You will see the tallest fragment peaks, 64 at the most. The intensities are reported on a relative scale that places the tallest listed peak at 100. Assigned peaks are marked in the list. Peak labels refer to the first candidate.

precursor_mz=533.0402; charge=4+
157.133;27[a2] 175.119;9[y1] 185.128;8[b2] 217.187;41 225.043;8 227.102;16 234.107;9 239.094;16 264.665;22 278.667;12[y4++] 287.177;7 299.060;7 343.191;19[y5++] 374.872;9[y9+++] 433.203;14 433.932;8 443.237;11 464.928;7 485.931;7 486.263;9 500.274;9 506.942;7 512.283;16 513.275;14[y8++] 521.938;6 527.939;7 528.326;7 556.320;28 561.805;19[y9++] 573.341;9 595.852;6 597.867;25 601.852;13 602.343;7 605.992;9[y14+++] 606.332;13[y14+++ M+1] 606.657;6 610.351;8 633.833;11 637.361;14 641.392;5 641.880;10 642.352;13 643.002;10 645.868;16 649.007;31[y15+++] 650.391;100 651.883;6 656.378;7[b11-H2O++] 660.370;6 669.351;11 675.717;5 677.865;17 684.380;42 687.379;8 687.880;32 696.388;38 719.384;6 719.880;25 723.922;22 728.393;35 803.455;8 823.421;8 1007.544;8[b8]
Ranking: {"ALEWIRTHPPKDEPQRR": 0.90}
Mods: none; Precursor error: +1.3 ppm; Bond coverage: 7 of 16; Source protein: Uncharacterized protein (HERILL_LOCUS5470, A0A7R8UKM0); Observed mass: 2128.132 Da; Order not shown by the fragments: A1-L2, W4-H8, P10-D12, P14-R16

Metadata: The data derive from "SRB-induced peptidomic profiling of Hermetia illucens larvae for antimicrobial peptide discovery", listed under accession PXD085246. Source species: Hermetia illucens. Whole larvae collected 24 h after injection were ground in liquid nitrogen and lysed in 8 M urea with protease inhibitor, sonicated and centrifuged; peptides were collected by ultrafiltration and analysed by EASY-nLC 1200 nanoLC-MS/MS on a Q Exactive HF-X. The sample: material: whole larvae; time: fifth-instar larvae, 24 h after challenge; treatment: untreated control; extract: 8 M urea lysate, ultrafiltration filtrate (peptides). Enzyme field: none; sample not digested. Setup: Q Exactive HF-X, HCD.